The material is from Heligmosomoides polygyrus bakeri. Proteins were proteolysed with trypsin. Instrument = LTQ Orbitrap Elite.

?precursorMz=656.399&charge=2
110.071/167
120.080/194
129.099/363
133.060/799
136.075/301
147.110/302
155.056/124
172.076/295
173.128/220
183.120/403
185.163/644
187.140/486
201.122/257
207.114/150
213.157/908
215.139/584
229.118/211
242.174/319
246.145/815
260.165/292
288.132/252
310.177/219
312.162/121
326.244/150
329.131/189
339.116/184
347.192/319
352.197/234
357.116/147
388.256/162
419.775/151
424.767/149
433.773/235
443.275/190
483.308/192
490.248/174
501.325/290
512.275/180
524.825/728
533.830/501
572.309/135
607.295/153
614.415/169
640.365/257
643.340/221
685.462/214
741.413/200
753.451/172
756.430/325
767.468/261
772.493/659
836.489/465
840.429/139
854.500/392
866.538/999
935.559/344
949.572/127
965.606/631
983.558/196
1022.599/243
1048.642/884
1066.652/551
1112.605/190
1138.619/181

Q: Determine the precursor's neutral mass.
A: It is 1310.783 Da, since (m/z − 1.00728) × 2 gives that value.

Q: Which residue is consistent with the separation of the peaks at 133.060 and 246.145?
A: Spacing 113.085 -> leucine or isoleucine (L/I), residue mass 113.084.

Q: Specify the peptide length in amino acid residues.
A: A total of 12 residues.

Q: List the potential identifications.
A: {"IVIKPESVVTLN": "99%"}

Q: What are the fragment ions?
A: 133.06 y1, 173.13 internal VT-CO, 185.16 a2, 201.12 internal VT, 213.16 b2, 215.14 internal TL, 229.12 y2-NH3, 246.15 y2, 326.24 b3, 347.19 y3, 424.77 b8-H2O^2, 433.77 b8^2, 483.31 b9^2, 512.28 internal PESVV, 524.83 b10-H2O^2, 533.83 b10^2, 767.47 b7, 866.54 b8, 965.61 b9, 1048.64 b10-H2O, 1066.65 b10

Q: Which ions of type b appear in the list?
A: b2, b3, b7, b8, b9 and b10.

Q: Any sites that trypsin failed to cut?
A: No, none.